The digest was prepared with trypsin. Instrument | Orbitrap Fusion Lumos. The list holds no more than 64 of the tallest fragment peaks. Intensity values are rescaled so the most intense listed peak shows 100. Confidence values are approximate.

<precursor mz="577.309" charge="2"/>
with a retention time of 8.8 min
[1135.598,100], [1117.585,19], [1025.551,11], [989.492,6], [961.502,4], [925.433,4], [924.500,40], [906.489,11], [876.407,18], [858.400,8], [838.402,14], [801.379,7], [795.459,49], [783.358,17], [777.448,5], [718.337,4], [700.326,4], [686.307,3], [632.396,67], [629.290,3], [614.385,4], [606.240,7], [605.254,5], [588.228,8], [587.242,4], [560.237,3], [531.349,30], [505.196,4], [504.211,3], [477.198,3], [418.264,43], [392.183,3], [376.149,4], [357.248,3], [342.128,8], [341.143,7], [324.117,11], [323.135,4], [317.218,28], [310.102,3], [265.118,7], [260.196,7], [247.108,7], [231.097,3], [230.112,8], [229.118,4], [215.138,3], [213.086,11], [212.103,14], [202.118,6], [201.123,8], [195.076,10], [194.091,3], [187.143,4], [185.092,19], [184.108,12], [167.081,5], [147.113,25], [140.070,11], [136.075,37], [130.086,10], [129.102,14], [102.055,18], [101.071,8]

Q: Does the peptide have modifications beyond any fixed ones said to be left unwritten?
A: No, there is none to report.

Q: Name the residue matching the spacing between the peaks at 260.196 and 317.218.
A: The spacing of 57.022 matches glycine (G), whose residue mass is 57.021.

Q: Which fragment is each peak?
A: 101.071 -> a1; 102.055 -> immonium E; 129.102 -> y1-H2O; 130.086 -> y1-NH3; 136.075 -> immonium Y; 147.113 -> y1; 187.143 -> internal TL-CO; 202.118 -> a2; 212.103 -> b2-H2O; 213.086 -> b2-NH3; 215.138 -> internal TL; 230.112 -> b2; 231.097 -> internal TE; 247.108 -> internal YT-H2O; 260.196 -> y2; 265.118 -> internal YT; 317.218 -> y3; 341.143 -> b3-H2O; 342.128 -> b3-NH3; 418.264 -> y4; 504.211 -> b4-H2O; 505.196 -> b4-NH3; 531.349 -> y5; 605.254 -> b5-H2O; 606.240 -> b5-NH3; 614.385 -> y6-H2O; 632.396 -> y6; 718.337 -> b6-H2O; 777.448 -> y7-H2O; 795.459 -> y7; 876.407 -> b8-H2O; 906.489 -> y8-H2O; 924.500 -> y8; 989.492 -> b9-H2O; 1025.551 -> y9

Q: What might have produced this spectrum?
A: QTEYTLTGLK - very high, 99%